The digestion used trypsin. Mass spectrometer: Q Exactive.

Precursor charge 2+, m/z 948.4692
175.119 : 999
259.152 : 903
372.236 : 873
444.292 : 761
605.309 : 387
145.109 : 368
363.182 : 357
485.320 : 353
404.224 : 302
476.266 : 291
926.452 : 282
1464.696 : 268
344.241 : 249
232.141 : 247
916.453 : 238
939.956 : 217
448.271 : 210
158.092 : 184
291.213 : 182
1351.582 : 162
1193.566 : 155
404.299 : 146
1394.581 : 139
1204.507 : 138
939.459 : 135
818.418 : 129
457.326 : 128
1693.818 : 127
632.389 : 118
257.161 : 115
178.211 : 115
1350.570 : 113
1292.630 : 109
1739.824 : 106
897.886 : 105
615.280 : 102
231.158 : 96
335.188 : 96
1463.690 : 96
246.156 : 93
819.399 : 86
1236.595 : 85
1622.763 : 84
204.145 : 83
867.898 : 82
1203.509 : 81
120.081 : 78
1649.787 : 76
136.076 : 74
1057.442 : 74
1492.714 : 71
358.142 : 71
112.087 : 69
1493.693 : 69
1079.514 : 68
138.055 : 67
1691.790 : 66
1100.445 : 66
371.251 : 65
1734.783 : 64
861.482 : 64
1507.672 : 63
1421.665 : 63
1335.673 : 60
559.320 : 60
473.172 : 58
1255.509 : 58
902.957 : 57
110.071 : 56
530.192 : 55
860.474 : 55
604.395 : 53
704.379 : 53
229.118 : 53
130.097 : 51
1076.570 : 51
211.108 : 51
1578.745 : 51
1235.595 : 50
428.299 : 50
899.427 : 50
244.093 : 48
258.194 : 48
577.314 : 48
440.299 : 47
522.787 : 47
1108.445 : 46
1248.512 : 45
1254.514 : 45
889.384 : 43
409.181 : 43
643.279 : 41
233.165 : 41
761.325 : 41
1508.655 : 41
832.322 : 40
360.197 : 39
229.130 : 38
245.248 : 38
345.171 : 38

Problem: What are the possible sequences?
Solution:
#1 (itraq4)-SMLEVNYPMENGIVR | fairly high

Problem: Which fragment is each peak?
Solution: 112.087 (R-NH3 immonium), 136.076 (Y immonium), 145.109 (tag ion), 158.092 (y1-NH3+), 175.119 (y1+), 204.145 (a1+), 232.141 (b1+), 257.161 (y2-NH3+), 335.188 (a2+), 345.171 (b2-H2O+), 358.142 (internal PME), 363.182 (b2+), 444.292 (y4+), 448.271 (a3+), 476.266 (b3+), 577.314 (a4+), 605.309 (b4+), 704.379 (b5+), 818.418 (b6+), 939.956 (precursor-NH3++), 1622.763 (b13+)

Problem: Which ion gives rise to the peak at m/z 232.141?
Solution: m/z: 232.141 | Ion: b1+ | Description: the first residue (S), charge 1+

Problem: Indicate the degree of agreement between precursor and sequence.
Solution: Theoretical m/z = 948.4774, thus error = -8.7 ppm.

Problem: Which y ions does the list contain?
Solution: y1 and y4.